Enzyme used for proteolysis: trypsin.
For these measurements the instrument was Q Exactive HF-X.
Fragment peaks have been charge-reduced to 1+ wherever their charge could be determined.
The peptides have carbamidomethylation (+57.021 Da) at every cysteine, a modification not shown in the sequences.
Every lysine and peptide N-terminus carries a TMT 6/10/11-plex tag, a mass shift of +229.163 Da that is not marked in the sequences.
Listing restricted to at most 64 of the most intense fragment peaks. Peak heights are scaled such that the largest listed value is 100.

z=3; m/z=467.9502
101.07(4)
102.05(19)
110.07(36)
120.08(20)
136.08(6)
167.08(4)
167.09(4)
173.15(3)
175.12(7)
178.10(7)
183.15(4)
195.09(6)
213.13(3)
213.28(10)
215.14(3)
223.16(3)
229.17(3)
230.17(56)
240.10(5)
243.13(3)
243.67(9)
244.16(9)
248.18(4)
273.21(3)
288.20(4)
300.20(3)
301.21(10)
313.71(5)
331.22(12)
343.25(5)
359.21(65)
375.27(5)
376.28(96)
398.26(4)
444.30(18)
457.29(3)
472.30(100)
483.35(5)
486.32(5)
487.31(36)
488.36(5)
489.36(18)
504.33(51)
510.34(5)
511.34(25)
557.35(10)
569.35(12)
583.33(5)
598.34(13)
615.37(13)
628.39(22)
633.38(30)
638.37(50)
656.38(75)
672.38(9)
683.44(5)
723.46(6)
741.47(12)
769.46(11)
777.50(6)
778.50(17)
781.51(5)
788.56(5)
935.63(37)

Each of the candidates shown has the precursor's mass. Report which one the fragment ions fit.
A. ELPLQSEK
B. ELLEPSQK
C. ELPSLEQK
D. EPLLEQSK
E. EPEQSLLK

ELPSLEQK (C).

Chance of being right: 0.99
Peaks accounted for:
101.07: immonium Q
102.05: immonium E
215.14: internal LE-CO
230.17: intact tag
243.13: internal LE
244.16: y2-NH3^2
331.22: a1
359.21: b1
376.28: y1
444.30: a2
472.30: b2
486.32: y2-H2O
487.31: y2-NH3
504.33: y2
569.35: b3
615.37: y3-H2O
628.39: a4
633.38: y3
638.37: b4-H2O
656.38: b4
741.47: a5
769.46: b5